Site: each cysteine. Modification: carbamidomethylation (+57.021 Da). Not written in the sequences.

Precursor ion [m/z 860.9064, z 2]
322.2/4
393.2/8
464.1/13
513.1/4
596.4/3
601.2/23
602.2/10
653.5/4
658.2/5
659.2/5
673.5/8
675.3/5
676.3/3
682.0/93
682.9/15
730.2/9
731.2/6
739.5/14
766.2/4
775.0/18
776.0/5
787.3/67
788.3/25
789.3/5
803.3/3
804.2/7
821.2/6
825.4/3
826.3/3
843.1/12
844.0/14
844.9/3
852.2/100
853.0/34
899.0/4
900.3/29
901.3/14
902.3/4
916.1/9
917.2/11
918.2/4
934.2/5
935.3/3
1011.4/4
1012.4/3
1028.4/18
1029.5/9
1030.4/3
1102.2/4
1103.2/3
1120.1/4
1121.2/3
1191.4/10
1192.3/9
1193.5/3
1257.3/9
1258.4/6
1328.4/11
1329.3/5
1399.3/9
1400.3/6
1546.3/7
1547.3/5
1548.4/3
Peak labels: 322.2 is y2, 393.2 is y3, 464.1 is y4, 601.2 is y5, 730.2 is y6, 787.3 is y7, 900.3 is y8, 1028.4 is y9, 1191.4 is y10, 596.4 is y10(2+), 682.0 is y12(2+), 739.5 is y13(2+), 775.0 is y14(2+), 825.4 is y15(2+), 821.2 is b8, 934.2 is b9, 1257.3 is b12, 1328.4 is b13, 1011.4 is y9-NH3, 513.1 is b6-NH3, 803.3 is b8-H2O, 804.2 is b8-NH3, 916.1 is b9-H2O, 917.2 is b9-NH3, 852.2 is parent-H2O(2+), 602.2 is y5 iso1, 731.2 is y6 iso1, 788.3 is y7 iso1, 901.3 is y8 iso1, 918.2 is b9-NH3 iso1, 935.3 is b9 iso1, 1012.4 is y9-NH3 iso1, 1029.5 is y9 iso1, 1192.3 is y10 iso1, 1258.4 is b12 iso1, 1329.3 is b13 iso1
Putative peptide: ATADGNYQIGEHAAFR
How sure: 99%
Modified residues: none; Molecular formula: C74H109N23O25; Calculated monoisotopic mass: 1719.7965 Da; Share of listed intensity explained: 76%; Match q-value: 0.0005; Precursor neutral mass: 1719.798 Da

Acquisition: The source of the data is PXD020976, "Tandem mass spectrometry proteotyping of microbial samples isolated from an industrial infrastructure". Digestion enzyme: trypsin. Recorded on LTQ Orbitrap. MS2 resolution: low (0.5 m/z tolerance).